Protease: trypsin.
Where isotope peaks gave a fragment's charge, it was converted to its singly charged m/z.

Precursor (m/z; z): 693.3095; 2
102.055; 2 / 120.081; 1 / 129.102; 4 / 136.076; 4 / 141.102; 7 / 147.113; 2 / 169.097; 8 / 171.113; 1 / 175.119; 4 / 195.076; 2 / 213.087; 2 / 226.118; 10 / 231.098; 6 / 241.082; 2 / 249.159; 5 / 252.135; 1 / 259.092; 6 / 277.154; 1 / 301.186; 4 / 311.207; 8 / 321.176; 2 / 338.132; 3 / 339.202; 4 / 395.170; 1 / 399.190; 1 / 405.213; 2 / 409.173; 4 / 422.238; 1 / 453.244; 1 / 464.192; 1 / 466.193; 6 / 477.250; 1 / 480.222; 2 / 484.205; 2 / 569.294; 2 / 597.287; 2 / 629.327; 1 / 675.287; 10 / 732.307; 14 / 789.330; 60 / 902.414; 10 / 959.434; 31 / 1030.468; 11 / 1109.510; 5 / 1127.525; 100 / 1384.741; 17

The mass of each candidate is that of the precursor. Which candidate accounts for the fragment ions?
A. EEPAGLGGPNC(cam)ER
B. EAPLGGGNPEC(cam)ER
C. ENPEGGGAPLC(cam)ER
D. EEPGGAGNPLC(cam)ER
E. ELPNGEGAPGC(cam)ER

EEPAGLGGPNC(cam)ER, candidate A. Match counts for b and y ions: 14 for A, 2 for B, 2 for C, 5 for D and 2 for E.

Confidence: 0.99
Marked peaks:
* 1127.525 = y11
* 789.330 = y7
* 959.434 = y9
* 732.307 = y6
* 1030.468 = y10
* 675.287 = y5
* 226.118 = PAG internal
* 902.414 = y8
* 169.097 = PA internal
* 141.102 = PA-CO internal
* 231.098 = a2
* 466.193 = b5-H2O
* 259.092 = b2
* 1109.510 = y11-H2O
* 339.202 = PAGL internal
* 409.173 = b4-H2O
* 175.119 = y1
* 338.132 = b3-H2O
* 241.082 = b2-H2O
* 480.222 = y9++
* 569.294 = a6
* 597.287 = b6
* 484.205 = b5
* 102.055 = a1
* 395.170 = y7++
* 464.192 = y3
* 453.244 = PAGLGG internal
* 171.113 = GL internal